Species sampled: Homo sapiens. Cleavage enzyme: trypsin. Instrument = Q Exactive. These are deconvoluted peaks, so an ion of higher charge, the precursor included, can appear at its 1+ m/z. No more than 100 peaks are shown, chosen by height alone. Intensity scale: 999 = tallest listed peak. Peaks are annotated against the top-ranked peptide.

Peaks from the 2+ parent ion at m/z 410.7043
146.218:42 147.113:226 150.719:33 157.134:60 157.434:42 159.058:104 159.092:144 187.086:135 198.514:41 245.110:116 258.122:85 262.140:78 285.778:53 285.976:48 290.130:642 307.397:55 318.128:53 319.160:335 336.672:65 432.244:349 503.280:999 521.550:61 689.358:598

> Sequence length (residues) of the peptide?
Its length is 7 residues.

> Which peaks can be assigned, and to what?
y1	147.113
W immonium	159.092
y2-NH3	245.110
internal WA	258.122
y2	262.140
a2	290.130
b2	318.128
y3	319.160
y6-NH3 2+	336.672
y4	432.244
y5	503.280
y6	689.358

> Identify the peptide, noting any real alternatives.
* MWALGDK (confidence 0.99)